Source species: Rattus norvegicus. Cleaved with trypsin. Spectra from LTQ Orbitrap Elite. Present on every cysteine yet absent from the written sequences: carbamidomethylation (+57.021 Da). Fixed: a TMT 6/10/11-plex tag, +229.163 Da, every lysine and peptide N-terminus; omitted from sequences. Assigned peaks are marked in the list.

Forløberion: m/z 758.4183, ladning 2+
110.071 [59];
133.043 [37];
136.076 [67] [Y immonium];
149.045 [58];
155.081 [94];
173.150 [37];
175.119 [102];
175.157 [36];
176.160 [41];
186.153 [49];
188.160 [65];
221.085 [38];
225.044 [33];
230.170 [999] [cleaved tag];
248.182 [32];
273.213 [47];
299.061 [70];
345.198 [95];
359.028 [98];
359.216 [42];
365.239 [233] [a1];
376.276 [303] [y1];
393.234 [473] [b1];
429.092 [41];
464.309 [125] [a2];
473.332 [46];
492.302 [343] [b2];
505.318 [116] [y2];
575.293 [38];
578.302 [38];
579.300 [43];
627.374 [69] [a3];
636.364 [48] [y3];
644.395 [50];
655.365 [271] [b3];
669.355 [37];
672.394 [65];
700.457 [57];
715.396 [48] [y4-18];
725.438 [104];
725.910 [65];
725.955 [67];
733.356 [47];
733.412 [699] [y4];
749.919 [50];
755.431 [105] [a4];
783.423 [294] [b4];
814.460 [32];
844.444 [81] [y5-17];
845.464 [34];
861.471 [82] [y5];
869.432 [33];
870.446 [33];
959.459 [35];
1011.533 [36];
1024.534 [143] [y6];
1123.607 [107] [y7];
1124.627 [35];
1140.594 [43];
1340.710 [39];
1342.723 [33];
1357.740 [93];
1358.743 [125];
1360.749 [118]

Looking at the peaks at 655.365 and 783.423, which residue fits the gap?
The step is 128.058; glutamine (Q) has residue mass 128.059 and matches it.

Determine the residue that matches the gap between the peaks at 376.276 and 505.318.
The peaks are 129.042 apart, matching glutamate (E) with residue mass 129.043.

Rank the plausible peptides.
YVYQPMEK, near certain, 99%

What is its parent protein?
Coatomer subunit delta (Arcn1, Q66H80), residues 56 to 63.